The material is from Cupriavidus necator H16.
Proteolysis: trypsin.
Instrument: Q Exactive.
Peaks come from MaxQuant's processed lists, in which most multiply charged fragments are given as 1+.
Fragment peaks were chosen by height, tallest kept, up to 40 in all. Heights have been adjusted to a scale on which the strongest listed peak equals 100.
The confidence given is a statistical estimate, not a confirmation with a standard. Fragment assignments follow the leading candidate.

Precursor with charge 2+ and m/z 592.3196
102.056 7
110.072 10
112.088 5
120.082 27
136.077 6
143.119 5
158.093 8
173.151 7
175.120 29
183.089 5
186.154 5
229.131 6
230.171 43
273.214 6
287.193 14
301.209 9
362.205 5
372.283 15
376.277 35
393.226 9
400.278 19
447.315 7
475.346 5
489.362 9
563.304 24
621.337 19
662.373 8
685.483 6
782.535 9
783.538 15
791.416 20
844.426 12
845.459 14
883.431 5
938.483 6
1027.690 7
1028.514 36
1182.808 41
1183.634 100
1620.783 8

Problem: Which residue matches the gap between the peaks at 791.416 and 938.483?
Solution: Here the gap is 147.067, a match for phenylalanine (F) with its residue mass of 147.068.

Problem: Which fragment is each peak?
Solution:
ion	m/z
y1 +R	175.120
y3 +FA	393.226
y5 +VE	621.337
y7 +FD	883.431
b1 +[TMT6plex]-A	301.209
b3 +FD	563.304
b4 +V	662.373
b5 +E	791.416
b6 +F	938.483
y1-17	158.093
y2-17	229.131
a1	273.214
parent	1183.634
immonium E	102.056
immonium R-17	112.088
immonium F	120.082
intact tag	230.171

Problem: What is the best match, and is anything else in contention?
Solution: [TMT6plex]-AFDVEFAR
Match probability: 99%

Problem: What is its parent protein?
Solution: HPr kinase/phosphorylase (hprK, Q0KEN8), residues 33 to 40.

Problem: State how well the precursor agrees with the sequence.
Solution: The theoretical m/z is 592.3191, which gives an error of +0.9 ppm.